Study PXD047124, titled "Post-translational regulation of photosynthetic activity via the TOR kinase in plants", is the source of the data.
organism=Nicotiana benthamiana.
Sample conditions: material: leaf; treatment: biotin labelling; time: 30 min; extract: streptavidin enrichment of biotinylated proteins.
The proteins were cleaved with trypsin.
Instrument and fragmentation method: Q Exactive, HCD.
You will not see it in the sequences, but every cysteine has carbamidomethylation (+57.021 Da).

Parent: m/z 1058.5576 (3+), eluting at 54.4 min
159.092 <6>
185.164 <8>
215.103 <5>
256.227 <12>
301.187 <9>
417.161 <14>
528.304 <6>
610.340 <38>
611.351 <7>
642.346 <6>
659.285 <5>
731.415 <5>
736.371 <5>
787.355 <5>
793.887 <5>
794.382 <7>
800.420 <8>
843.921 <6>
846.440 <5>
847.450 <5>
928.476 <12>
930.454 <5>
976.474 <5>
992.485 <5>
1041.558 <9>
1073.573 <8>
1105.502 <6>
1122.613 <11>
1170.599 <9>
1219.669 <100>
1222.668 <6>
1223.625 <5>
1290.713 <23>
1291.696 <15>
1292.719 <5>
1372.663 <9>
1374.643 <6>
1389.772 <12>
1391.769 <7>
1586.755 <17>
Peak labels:
y9	1122.613
y10 +P	1219.669
y10^2	610.340
y11 +A	1290.713
y12 +V	1389.772
b5	528.304
b6 +N	642.346
b8 +SA	800.420
b9 +Q	928.476
b10 +L	1041.558
b11 +E	1170.599
b13 +SD	1372.663
b15 +VD	1586.755
a2	185.164
int DV	215.103
int SDVD	417.161
int PPFLYI	731.415
Putative peptide: LVSDLNSAQLESDVDVVVAPPFLYIDQVK (strong, 90%)
Mods: none; Molecular formula: C144H229N33O47; Error: -1.1 ppm; Bond coverage: 12 of 28; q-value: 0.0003; Observed mass: 3172.651 Da